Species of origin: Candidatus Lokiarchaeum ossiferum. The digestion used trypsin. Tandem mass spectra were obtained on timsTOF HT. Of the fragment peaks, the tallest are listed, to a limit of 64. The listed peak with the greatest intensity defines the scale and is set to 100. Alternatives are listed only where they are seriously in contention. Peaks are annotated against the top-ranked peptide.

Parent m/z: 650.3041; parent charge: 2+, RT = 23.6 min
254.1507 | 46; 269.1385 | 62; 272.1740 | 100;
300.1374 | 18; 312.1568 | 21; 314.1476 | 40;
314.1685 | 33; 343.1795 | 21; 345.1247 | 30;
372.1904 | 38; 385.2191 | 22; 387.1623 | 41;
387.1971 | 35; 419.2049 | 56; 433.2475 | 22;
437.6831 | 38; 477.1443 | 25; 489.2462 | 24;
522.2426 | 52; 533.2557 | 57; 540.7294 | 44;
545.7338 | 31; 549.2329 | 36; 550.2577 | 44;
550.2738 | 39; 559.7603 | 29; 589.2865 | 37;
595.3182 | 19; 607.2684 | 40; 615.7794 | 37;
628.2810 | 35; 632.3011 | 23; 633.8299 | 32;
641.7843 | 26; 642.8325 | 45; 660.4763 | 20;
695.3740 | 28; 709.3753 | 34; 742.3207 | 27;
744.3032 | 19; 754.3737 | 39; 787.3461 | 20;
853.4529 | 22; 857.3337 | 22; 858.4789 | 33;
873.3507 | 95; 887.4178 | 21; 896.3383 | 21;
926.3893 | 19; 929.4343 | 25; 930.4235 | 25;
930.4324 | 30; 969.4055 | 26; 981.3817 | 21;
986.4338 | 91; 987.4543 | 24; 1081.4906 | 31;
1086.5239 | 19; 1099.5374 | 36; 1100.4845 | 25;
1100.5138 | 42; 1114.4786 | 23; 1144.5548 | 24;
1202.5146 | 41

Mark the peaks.
314.1476 is y5^2, 742.3207 is y6 +D, 873.3507 is y7 +M, 986.4338 is y8 +L, 1099.5374 is y9 +I, 550.2577 is y9^2, 314.1685 is b3 +AEI, 969.4055 is y8-17, 1081.4906 is y9-18, 641.7843 is precursor-17^2

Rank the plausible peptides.
#1 AEILMDNDNHK: 0.99